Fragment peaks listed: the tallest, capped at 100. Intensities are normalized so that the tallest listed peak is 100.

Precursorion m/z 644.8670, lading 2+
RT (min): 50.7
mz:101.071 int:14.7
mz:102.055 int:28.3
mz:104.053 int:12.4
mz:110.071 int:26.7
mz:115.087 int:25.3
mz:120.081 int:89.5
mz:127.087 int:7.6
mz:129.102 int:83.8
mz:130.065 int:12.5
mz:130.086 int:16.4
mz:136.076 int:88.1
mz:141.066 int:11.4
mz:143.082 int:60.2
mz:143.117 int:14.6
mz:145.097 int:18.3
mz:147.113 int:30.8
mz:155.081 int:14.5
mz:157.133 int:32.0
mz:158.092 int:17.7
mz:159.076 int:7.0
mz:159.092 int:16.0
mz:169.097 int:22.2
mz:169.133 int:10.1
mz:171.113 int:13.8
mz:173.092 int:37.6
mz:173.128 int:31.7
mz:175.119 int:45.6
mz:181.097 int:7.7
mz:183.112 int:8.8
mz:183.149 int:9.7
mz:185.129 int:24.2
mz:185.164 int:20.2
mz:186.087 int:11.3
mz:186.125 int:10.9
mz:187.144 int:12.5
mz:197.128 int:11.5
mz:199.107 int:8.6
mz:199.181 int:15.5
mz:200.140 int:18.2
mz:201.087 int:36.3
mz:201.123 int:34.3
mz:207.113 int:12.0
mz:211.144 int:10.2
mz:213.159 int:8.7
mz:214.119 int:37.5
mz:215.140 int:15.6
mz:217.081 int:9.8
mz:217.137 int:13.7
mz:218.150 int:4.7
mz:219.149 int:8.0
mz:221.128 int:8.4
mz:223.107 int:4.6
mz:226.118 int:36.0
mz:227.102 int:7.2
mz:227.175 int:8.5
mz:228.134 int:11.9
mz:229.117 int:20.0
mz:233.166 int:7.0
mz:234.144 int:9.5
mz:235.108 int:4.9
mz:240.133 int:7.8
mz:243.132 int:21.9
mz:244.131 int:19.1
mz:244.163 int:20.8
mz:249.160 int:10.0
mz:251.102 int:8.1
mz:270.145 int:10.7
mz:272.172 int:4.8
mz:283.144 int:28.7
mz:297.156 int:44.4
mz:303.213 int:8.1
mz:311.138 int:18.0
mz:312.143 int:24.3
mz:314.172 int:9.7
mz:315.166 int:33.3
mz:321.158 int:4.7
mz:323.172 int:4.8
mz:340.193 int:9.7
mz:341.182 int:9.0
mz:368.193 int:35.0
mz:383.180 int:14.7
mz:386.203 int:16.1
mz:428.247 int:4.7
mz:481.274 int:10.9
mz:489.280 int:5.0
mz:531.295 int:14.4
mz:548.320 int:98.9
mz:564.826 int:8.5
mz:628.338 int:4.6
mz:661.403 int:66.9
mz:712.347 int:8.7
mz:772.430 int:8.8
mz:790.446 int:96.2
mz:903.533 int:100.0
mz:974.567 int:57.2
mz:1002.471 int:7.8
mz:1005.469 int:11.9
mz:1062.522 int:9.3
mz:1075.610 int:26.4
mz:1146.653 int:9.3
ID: AAATALEIPLYR [0.99]
Modified residues: none | Formula: C59H97N15O17 | Calculated mass: 1287.7187 Da | Backbone bonds with an ion: 8 of 11 | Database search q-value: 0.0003 | Order not shown by the fragments: P9-Y11
Assignments: y1 (175.119), y4 (548.320), y5 (661.403), y6 (790.446), y7 (903.533), y8 (974.567), y9 (1075.610), y10 (1146.653), b2 (143.082), b3 (214.119), b4 (315.166), b5 (386.203), y1-NH3 (158.092), y2-NH3 (321.158), y4-NH3 (531.295), y6-H2O (772.430), y10-H2O++ (564.826), b4-H2O (297.156), b5-H2O (368.193), b6-H2O (481.274), a2 (115.087), a3 (186.125), internal-AT-CO (145.097), internal-AT-H2O (155.081), internal-AL-CO (157.133), internal-AT (173.092), internal-IP-CO (183.149), internal-AL (185.129), internal-IP (211.144), internal-LE-CO (215.140), internal-AAT-H2O (226.118), internal-LE (243.132), internal-AAT (244.131), internal-ALE (314.172), immonium E (102.055), immonium Y (136.076)

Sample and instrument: Protease for the digest: trypsin.